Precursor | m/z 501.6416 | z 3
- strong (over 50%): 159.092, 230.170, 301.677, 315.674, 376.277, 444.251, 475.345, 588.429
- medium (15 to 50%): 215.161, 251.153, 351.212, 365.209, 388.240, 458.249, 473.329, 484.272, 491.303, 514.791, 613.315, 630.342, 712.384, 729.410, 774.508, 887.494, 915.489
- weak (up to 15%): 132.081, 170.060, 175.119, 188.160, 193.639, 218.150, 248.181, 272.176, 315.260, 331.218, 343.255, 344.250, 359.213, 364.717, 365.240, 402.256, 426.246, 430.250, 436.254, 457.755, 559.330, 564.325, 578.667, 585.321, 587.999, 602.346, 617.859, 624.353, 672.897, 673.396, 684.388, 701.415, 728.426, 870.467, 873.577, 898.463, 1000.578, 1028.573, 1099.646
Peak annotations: [(159.092, "W immonium"), (230.170, "tag ion"), (376.277, "y1"), (475.345, "y2"), (588.429, "y3"), (602.346, "a4"), (613.315, "b4-NH3"), (630.342, "b4"), (701.415, "a5"), (712.384, "b5-NH3"), (729.410, "b5"), (774.508, "y4"), (873.577, "y5"), (887.494, "a6"), (898.463, "b6-NH3"), (915.489, "b6"), (1000.578, "a7"), (1028.573, "b7")]
Likeliest peptide: (+229.16)-QNTGVWLVK(+229.16)
Posterior probability: 0.99
Share of listed intensity explained: 48% | Backbone bonds with an ion: 5 of 8 | From protein: General transcription factor IIF subunit 2 (Gtf2f2, Q01750) | Neutral mass: 1501.903 Da

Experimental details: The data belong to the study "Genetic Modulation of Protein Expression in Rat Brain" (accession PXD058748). Taxon: Rattus norvegicus. Sample conditions: material: whole brain. The proteins underwent trypsin digestion. Instrument: Orbitrap Fusion (fragmentation by HCD).